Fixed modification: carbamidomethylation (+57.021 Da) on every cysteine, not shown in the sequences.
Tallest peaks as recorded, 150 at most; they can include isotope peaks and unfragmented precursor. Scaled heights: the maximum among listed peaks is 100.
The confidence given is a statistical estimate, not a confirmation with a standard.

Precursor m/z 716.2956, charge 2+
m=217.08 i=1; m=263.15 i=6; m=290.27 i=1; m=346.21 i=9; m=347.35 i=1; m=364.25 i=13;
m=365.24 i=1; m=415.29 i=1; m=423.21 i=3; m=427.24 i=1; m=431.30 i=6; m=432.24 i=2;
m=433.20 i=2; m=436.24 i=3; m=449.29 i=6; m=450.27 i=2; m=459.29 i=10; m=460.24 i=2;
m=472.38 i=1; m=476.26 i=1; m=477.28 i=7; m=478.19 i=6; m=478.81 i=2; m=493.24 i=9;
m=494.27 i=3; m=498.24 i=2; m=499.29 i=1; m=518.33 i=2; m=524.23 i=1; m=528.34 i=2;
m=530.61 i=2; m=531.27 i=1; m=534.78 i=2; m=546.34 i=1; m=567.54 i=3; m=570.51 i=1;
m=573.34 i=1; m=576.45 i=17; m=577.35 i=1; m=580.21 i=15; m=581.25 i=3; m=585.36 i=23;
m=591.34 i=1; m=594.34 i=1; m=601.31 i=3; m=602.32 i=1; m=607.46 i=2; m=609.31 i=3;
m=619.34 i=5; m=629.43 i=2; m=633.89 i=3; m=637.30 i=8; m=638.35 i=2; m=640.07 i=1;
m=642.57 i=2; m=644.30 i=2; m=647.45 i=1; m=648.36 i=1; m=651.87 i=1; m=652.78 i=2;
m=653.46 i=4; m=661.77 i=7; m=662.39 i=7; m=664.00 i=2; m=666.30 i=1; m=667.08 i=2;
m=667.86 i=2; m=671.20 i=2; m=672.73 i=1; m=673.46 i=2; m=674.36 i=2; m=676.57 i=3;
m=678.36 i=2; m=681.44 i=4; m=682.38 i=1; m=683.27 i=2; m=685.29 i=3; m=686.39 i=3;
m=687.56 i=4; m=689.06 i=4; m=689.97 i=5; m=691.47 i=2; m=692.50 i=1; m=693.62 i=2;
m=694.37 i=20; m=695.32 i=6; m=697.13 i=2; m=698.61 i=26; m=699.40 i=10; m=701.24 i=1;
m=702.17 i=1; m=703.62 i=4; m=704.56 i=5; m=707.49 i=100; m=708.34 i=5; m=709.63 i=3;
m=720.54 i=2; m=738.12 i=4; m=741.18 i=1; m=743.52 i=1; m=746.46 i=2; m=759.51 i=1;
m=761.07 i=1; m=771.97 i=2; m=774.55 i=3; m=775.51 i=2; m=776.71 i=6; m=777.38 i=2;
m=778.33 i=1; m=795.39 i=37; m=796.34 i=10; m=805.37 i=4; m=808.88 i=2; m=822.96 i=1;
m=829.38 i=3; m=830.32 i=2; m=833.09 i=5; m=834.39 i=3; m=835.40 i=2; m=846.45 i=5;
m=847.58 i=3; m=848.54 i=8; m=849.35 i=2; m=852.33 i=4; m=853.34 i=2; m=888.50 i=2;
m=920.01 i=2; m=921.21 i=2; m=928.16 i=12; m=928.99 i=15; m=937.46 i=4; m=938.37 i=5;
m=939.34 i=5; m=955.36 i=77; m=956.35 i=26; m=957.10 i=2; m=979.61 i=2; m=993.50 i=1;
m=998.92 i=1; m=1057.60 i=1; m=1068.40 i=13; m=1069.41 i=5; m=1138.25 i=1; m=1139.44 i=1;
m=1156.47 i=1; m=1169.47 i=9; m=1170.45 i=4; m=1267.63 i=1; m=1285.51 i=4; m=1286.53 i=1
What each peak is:
y3: 436.24
y4: 493.24
y5: 580.21
y6: 694.37
y7: 795.39
y8: 955.36
y9: 1068.40
y9++: 534.78
y10: 1169.47
y10++: 585.36
b2: 263.15
b3: 364.25
b4: 477.28
b5: 637.30
b7: 852.33
b8: 939.34
b11: 1285.51
y7-H2O: 777.38
y8-H2O: 937.46
y8-NH3: 938.37
y10-H2O++: 576.45
b3-H2O: 346.21
b4-H2O: 459.29
b5-H2O: 619.34
b7-H2O: 834.39
a4: 449.29
a5: 609.31
prec-H2O++: 707.49
b3 isotope: 365.24
y4 isotope: 494.27
y5 isotope: 581.25
b5 isotope: 638.35
y6 isotope: 695.32
y7 isotope: 796.34
b7 isotope: 853.34
y8 isotope: 956.35
y9 isotope: 1069.41
y10 isotope: 1170.45
b11 isotope: 1286.53
Shortlist:
1. FDTLCTNSGCEK | 99%
Mods: only the fixed ones | Formula: C57H90N16O23S2 | Monoisotopic mass: 1430.5806 Da | Intensity explained: 61% | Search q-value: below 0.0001 | Measured neutral mass: 1430.577 Da | Order not shown by the fragments: F1-D2, C10-E11

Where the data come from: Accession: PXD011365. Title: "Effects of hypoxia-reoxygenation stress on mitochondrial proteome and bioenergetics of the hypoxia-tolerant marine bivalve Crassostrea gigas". Organism: Magallana gigas. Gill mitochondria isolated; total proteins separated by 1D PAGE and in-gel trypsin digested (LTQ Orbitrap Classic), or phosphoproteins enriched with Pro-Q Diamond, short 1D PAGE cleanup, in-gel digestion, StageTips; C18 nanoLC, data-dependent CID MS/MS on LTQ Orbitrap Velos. Conditions of this sample: material: gill mitochondria; extract: phosphoprotein-enriched mitochondrial proteins. Protease: trypsin. Fragment masses are of low resolution, good to about 0.5 m/z.